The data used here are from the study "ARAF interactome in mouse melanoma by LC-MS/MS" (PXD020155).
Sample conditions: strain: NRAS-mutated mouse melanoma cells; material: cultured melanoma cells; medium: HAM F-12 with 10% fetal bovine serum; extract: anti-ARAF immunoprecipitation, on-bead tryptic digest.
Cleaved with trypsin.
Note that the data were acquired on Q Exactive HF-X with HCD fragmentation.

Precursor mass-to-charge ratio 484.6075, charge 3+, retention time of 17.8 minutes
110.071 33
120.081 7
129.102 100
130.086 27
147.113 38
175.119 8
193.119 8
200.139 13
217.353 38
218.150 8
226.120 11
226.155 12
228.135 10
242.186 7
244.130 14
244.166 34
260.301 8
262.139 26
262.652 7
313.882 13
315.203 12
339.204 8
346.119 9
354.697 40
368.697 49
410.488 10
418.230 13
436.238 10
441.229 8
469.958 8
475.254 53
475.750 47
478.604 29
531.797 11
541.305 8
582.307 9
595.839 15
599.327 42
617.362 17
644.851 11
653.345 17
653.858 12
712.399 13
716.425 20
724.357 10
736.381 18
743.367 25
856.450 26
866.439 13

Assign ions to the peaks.
y1	147.113
y2	262.139
y5	617.362
y6	716.425
b6	599.327
b7	736.381
b7++	368.697
b8++	418.230
b9++	475.254
b10++	531.797
b11++	595.839
b12++	653.345
y1-H2O	129.102
y1-NH3	130.086
y2-H2O	244.130
b5-H2O++	262.652
b6-NH3	582.307
b12-NH3++	644.851
prec-H2O+++	478.604
int. VQ-CO	200.139
int. VQ	228.135
int. LK	242.186
immonium H	110.071

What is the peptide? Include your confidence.
1. RAVQSGHVNLKDK (firm, 99%)

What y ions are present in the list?
y1, y2, y5 and y6.

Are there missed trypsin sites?
2 skipped, after R1 and K11.

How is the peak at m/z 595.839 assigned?
m/z: 595.839 | Ion: b11++ | Description: the first 11 residues (RAVQSGHVNLK), charge 2+

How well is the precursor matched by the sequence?
The m/z should be 484.6074 in theory, so the error is +0.1 ppm.